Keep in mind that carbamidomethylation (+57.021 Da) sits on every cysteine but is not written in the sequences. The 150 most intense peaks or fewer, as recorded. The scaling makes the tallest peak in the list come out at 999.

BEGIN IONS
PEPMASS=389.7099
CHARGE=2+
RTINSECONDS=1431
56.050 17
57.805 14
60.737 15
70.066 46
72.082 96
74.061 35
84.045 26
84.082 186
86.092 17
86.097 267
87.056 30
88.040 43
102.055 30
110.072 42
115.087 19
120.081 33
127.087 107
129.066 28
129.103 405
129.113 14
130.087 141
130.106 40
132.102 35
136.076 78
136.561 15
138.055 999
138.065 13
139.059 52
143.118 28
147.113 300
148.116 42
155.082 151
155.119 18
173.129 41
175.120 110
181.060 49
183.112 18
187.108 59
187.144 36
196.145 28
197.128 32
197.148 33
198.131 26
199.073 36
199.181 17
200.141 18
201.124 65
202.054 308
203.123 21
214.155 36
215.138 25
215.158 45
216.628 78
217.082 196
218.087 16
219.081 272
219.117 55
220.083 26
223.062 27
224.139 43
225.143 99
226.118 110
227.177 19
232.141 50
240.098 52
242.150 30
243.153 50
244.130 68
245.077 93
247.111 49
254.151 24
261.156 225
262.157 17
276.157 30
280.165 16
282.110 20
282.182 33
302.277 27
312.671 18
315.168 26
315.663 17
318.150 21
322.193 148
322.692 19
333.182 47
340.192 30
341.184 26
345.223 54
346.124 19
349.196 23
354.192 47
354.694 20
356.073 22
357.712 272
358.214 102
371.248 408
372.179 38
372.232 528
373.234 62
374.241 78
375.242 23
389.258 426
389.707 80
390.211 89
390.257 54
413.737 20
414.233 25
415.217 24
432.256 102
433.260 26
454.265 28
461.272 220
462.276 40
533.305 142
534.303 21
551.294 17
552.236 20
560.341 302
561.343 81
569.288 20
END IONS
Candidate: AM[+15.9949]VSLNK
ID confidence: very high, 99%
Modifications: oxidation on M2; Precursor error: -0.3 ppm; Cleavages seen: 6 of 6; Protein: Uncharacterized protein (Esi_0007_0176, D8LRU0); Location: 112-118; Taxon: Ectocarpus siliculosus; Observed mass: 777.405 Da; Order not shown by the fragments: none
Labelled peaks: {"72.08": "imm. V", "84.08": "imm. K-NH3", "86.10": "imm. L/I", "87.06": "imm. N", "129.10": "y1-H2O", "130.09": "y1-NH3", "130.11": "y1-H2O 13C", "147.11": "y1", "148.12": "y1 13C", "155.08": "b2-CH4SO", "219.08": "b2", "220.08": "b2 13C", "244.13": "y2-NH3", "254.15": "b3-CH4SO", "261.16": "y2", "262.16": "y2 13C", "315.17": "int SLN", "318.15": "b3", "322.19": "y6-CH4SO++", "322.69": "y6-CH4SO++ 13C", "341.18": "b4-CH4SO", "354.19": "y6++", "354.69": "y6++ 13C", "357.71": "parent-CH4SO++", "358.21": "parent-CH4SO++ 13C", "374.24": "y3", "375.24": "y3 13C", "389.71": "parent++", "414.23": "int VSLN", "454.27": "b5-CH4SO", "461.27": "y4", "462.28": "y4 13C", "560.34": "y5", "561.34": "y5 13C"}

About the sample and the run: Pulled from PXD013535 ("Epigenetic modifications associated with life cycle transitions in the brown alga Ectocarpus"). Taxonomy: Ectocarpus siliculosus. Recorded for this sample: strain: Ec32; material: histones from isolated nuclei; extract: acid-extracted histones, SDS-PAGE gel band, protease digest. Protein cleavage by trypsin. Note that the data were acquired on Q Exactive HF-X with HCD fragmentation.